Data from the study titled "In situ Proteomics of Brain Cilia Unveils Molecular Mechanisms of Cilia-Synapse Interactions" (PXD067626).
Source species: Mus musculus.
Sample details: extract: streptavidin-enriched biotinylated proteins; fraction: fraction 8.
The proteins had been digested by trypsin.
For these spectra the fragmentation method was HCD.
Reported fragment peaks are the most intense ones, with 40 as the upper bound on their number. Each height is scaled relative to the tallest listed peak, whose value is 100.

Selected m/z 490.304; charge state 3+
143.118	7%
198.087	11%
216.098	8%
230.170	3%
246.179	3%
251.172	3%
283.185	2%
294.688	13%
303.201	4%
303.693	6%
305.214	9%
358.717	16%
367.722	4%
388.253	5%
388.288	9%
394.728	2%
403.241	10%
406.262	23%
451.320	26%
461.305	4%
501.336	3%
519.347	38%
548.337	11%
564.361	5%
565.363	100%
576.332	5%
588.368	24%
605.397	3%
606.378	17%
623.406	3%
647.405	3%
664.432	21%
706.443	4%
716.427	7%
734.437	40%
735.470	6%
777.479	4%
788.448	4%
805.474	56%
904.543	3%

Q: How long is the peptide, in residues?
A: 8 residues long.

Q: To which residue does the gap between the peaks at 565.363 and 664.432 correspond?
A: The two peaks differ by 99.069; this matches valine (V), residue mass 99.068.

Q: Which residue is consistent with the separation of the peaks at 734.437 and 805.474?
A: The residue mass of alanine (A) is 71.037, which matches the gap of 71.037.

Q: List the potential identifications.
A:
#1 [TMTpro]-TISQAVNK[TMTpro] | confident

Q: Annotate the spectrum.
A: int. SQ-H2O at 198.087; int. SQ at 216.098; y2 2+ at 283.185; intact tag at 305.214; b1 at 406.262; y1 at 451.320; b2-H2O at 501.336; b2 at 519.347; y2-NH3 at 548.337; y2 at 565.363; b3-H2O at 588.368; b3 at 606.378; y3-NH3 at 647.405; y3 at 664.432; a4 at 706.443; b4-H2O at 716.427; b4 at 734.437; y4 at 735.470; a5 at 777.479; b5-NH3 at 788.448; b5 at 805.474; b6 at 904.543